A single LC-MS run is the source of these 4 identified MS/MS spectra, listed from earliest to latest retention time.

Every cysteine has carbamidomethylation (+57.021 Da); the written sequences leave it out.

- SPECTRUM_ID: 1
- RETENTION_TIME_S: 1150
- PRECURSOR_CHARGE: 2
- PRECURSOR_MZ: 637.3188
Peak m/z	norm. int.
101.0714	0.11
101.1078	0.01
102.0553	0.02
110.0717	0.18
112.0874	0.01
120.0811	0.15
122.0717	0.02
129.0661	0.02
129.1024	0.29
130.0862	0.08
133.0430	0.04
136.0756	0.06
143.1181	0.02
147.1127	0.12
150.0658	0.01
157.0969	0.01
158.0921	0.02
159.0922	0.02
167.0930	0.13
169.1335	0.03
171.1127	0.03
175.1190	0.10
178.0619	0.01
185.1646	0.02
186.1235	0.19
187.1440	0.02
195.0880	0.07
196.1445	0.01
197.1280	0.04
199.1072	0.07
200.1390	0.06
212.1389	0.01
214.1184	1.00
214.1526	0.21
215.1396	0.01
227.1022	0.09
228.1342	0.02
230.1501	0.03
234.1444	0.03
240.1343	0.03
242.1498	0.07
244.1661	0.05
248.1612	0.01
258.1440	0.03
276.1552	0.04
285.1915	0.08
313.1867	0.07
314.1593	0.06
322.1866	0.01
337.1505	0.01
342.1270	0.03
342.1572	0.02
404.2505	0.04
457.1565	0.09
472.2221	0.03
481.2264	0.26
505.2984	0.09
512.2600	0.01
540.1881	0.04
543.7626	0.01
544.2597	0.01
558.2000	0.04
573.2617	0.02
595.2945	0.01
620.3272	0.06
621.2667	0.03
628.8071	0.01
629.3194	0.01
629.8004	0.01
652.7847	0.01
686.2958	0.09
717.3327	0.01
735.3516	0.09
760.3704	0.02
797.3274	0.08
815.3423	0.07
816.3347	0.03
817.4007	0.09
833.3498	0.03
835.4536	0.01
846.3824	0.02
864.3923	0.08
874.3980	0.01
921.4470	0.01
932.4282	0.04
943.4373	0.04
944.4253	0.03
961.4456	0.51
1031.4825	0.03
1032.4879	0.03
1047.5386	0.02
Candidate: [+43.0058]-GLVPEDDTKEK
Confidence in the match: confident, 99%
Molecular formula: C53H88N14O22
Error: +2.6 ppm
Bonds covered: 9 of 10
Order not shown by the fragments: G1-L2
Ions assigned:
  214.1184 b2
  961.4456 y8
  129.1024 y1-H2O
  481.2264 y8++
  186.1235 a2
  147.1127 y1
  735.3516 y6
  686.2958 int PEDDTK
  457.1565 int PEDD
  505.2984 y4
  227.1022 int PE
  130.0862 y1-NH3
  285.1915 a3
  864.3923 y7
  313.1867 b3
  199.1072 int PE-CO
  620.3272 y5
  404.2505 y3
  943.4373 y8-H2O
  558.2000 int PEDDT
  276.1552 y2
  197.1280 int VP
  230.1501 int TK
  258.1440 y2-H2O
  342.1270 int PED
  472.2221 y8-H2O++
  169.1335 int VP-CO
  944.4253 y8-NH3
  846.3824 y7-H2O
  102.0553 imm. E
  212.1389 int TK-H2O
  628.8071 parent-NH3++
  101.1078 imm. K

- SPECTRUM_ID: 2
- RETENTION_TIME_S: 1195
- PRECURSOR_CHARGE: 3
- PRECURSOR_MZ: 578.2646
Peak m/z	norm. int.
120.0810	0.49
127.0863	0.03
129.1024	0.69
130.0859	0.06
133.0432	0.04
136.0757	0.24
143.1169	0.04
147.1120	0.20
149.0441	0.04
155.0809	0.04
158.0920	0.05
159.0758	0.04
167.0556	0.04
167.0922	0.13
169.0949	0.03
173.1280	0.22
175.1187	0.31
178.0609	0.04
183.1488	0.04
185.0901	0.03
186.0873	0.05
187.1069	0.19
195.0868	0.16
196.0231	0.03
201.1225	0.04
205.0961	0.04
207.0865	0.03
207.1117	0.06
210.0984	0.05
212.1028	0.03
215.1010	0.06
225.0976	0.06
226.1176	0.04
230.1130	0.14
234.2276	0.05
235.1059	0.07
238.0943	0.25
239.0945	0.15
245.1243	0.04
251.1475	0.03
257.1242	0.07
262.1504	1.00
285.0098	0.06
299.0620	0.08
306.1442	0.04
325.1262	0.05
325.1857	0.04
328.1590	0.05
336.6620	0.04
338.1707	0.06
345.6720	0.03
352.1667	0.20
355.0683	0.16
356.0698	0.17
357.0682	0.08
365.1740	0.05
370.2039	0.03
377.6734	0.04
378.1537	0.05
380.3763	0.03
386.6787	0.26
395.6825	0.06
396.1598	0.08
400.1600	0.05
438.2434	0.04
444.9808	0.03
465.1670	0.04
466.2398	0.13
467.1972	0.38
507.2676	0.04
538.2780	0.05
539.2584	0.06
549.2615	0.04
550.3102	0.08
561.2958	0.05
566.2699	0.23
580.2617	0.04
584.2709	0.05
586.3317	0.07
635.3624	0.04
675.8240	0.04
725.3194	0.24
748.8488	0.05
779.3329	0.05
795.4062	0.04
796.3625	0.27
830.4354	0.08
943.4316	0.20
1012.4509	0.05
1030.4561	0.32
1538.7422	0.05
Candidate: [+43.0058]-GHSAAVHSFAFSNDSR
Confidence in the match: confident, 99%
Molecular formula: C73H105N25O25
Error: +0.4 ppm
Bonds covered: 11 of 15
Order not shown by the fragments: G1-H2, F11-D14
Ions assigned:
  262.1504 y2
  120.0810 imm. F
  467.1972 b5
  1030.4561 y9
  175.1187 y1
  796.3625 y7
  386.6787 b8-H2O++
  238.0943 b2
  725.3194 y6
  566.2699 b6
  943.4316 y8
  352.1667 b7++
  230.1130 int SAA
  396.1598 b4
  235.1059 int SF
  207.1117 int SF-CO
  395.6825 b8++
  225.0976 b5-H2O++
  378.1537 b4-H2O
  325.1262 b3
  1012.4509 y9-H2O
  210.0984 a2
  158.0920 y1-NH3
  584.2709 y10++
  779.3329 y7-NH3
  245.1243 y2-NH3
  159.0758 int SA
  306.1442 int SFA
  212.1028 int SAA-H2O

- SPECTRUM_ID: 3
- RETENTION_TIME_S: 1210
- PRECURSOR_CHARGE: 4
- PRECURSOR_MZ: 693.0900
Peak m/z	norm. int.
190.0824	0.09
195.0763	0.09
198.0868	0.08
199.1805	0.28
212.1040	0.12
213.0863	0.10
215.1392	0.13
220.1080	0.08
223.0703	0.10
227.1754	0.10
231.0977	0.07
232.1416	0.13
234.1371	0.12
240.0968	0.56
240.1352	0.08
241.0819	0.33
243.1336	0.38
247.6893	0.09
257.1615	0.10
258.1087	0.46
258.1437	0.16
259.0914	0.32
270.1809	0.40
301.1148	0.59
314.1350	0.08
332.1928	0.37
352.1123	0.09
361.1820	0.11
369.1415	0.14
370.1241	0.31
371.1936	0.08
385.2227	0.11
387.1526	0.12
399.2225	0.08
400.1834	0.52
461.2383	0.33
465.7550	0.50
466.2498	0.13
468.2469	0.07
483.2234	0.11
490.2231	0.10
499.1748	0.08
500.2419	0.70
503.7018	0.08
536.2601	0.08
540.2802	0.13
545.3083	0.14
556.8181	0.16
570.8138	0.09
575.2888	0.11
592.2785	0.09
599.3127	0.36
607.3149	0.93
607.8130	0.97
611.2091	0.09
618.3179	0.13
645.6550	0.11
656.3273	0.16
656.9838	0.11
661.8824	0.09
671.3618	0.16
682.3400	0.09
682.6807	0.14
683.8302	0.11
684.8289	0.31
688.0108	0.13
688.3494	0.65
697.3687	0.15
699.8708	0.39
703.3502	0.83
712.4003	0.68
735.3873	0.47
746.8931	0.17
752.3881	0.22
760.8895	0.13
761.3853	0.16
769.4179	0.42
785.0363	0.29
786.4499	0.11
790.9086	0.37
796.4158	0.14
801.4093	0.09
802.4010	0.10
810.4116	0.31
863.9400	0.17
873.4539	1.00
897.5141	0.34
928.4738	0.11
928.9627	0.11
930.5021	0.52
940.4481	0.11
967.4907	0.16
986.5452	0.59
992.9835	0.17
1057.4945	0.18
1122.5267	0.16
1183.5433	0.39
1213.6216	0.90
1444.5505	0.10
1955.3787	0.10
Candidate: [+43.0058]-ILEQEEEEEQAGKPGEPSKKEEGR
Confidence in the match: probable, 90%
Molecular formula: C114H185N33O47
Error: +7.5 ppm
Bonds covered: 15 of 23
Order not shown by the fragments: I1-L2, Q4-E5, E9-Q10, P14-E16, P17-K19, G23-R24
Ions assigned:
  607.8130 y11++ 13C
  607.3149 y11++
  1213.6216 y11
  930.5021 y8
  465.7550 y8++
  735.3873 y14++
  270.1809 b2
  699.8708 y13++
  790.9086 y15-NH3++
  1057.4945 y19++
  863.9400 y16++
  992.9835 y18++
  656.3273 b5
  671.3618 y12++
  369.1415 int EQE-H2O
  232.1416 y2
  618.3179 y5
  387.1526 int EQE
  361.1820 y3
  385.2227 int QAGK
  928.4738 y17++
  490.2231 y4
  257.1615 int AGK
  399.2225 b3
  371.1936 int LEQ
  314.1350 int EPS

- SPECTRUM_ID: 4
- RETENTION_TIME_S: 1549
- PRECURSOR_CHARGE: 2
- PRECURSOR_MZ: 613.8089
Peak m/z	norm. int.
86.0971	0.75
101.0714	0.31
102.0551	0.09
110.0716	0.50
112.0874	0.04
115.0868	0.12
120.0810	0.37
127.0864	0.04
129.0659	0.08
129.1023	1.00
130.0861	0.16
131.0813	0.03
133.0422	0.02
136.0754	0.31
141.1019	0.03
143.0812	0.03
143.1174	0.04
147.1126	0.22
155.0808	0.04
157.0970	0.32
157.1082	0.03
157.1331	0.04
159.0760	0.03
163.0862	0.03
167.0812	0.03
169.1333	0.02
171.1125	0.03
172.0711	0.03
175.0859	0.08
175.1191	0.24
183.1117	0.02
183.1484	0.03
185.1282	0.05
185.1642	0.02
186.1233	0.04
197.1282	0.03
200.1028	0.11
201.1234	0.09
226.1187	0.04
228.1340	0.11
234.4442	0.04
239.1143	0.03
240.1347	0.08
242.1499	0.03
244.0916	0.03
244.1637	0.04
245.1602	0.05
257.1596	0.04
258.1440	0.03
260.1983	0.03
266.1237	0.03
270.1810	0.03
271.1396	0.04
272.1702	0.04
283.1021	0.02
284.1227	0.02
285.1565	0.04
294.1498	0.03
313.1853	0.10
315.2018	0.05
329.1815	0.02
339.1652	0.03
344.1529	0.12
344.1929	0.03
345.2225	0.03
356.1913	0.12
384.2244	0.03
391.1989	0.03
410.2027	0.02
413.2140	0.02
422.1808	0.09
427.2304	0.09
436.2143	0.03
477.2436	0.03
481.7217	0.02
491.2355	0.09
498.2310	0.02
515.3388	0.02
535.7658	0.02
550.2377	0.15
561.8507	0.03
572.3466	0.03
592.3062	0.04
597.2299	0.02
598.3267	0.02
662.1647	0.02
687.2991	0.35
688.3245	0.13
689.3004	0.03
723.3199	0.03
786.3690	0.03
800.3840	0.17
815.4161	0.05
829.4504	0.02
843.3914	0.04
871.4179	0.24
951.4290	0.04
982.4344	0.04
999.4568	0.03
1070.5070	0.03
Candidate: [+43.0058]-LAQALHQCSR
Confidence in the match: confident, 99%
Molecular formula: C49H83N19O16S
Error: +3.8 ppm
Bonds covered: 8 of 9
Order not shown by the fragments: C8-S9
Ions assigned:
  129.1023 a1
  86.0971 imm. L/I
  110.0716 imm. H
  687.2991 y5
  157.0970 b1
  101.0714 imm. Q
  871.4179 y7
  175.1191 y1
  800.3840 y6
  550.2377 y4
  344.1529 y5++
  356.1913 b3
  200.1028 int AQ
  228.1340 b2
  313.1853 int QAL
  427.2304 b4
  422.1808 y3
  491.2355 y8-H2O++
  185.1282 int AL
  112.0874 imm. R-NH3
  271.1396 int AQA
  157.1331 int AL-CO
  266.1237 int HQ
  157.1082 y1-H2O
  339.1652 b3-NH3
  1070.5070 y9
  384.2244 int AQAL
  436.2143 y7++
  535.7658 y9++
  410.2027 b4-NH3
  133.0422 imm. C(cam)

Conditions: The biological material was derived from Homo sapiens. Conditions of this sample: material: lung tissue; clinical group: lung squamous cell carcinoma tumor; method: label-free LC-MS/MS, Q Exactive, basic reversed-phase fractionation; fraction: bRPLC fraction 06. The peptides come from proteins digested with trypsin. Peptide fragmentation: HCD.